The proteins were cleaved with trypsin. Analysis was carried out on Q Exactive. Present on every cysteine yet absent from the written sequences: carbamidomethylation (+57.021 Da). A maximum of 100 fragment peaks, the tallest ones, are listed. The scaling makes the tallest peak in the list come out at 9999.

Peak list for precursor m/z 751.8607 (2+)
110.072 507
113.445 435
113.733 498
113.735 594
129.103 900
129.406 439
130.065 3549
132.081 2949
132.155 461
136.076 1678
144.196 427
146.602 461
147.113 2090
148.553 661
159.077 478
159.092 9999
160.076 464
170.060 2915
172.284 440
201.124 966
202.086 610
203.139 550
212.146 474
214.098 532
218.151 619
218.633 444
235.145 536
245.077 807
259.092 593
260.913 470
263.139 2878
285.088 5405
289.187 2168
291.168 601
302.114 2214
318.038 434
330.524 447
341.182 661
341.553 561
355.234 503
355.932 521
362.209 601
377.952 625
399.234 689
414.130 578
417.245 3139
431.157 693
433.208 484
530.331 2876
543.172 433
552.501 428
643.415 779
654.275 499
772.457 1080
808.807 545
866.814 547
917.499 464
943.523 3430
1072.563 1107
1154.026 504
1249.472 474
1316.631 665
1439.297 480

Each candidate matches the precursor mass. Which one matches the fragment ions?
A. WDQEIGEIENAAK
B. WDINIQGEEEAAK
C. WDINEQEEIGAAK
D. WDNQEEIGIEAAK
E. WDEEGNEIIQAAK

Which one? E, WDEEGNEIIQAAK.

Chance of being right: 99%
Peaks accounted for: 129.103 is y1-H2O, 147.113 is y1, 159.092 is immonium W, 201.124 is y2-NH3, 218.151 is y2, 245.077 is DE internal, 259.092 is EE internal, 289.187 is y3, 302.114 is b2, 355.234 is IIQ internal, 399.234 is y4-H2O, 417.245 is y4, 431.157 is b3, 530.331 is y5, 643.415 is y6, 772.457 is y7, 943.523 is y9, 1072.563 is y10, 1316.631 is y12